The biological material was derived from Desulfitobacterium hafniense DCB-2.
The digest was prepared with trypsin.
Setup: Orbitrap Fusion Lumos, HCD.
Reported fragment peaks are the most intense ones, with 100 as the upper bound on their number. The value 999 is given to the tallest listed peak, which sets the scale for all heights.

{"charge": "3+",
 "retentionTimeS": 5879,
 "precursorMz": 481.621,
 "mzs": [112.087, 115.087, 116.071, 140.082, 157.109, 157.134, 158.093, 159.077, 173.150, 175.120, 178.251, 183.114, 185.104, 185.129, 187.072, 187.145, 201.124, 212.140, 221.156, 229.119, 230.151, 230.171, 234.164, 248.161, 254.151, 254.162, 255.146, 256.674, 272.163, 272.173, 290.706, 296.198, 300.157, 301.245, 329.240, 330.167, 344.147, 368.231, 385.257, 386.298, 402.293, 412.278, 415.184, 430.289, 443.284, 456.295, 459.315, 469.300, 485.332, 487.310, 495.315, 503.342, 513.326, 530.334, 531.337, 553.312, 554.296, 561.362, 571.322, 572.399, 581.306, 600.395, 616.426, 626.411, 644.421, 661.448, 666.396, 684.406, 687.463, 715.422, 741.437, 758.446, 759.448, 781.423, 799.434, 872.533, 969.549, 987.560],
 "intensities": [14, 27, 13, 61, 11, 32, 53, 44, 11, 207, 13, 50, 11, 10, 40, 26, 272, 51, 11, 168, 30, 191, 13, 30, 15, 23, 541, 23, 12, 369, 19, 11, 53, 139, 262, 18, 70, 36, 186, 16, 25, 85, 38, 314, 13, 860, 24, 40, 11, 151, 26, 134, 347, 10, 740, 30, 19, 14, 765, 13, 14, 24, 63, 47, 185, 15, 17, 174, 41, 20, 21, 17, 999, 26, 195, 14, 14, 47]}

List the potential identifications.
(tmt)-VTTLDLDALPR - 99%

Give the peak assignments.
  759.448 b5
  456.295 y4
  571.322 y5
  531.337 b3
  255.146 y2-NH3
  272.173 y2
  513.326 b3-H2O
  430.289 b2
  201.124 internal-LD-CO
  329.240 b1
  175.120 y1
  799.434 y7
  230.171 intact tag
  385.257 y3
  644.421 b4
  684.406 y6
  229.119 internal-LD
  301.245 a1
  503.342 a3
  412.278 b2-H2O
  344.147 internal-DLD
  616.426 a4
  158.093 y1-NH3
  300.157 internal-LDA
  626.411 b4-H2O
  987.560 b7
  159.077 internal-DA-CO
  187.072 internal-DA
  415.184 internal-DLDA
  368.231 y3-NH3
  157.134 internal-AL-CO
  553.312 y5-H2O
  781.423 y7-H2O
  402.293 a2
  254.162 y2-H2O
  741.437 b5-H2O
  554.296 y5-NH3
  330.167 internal-TLD
  666.396 y6-H2O
  872.533 b6
  112.087 imm R-NH3
  969.549 b7-H2O
  157.109 y1-H2O
  185.129 internal-AL

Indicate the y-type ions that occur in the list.
y1, y2, y3, y4, y5, y6 and y7.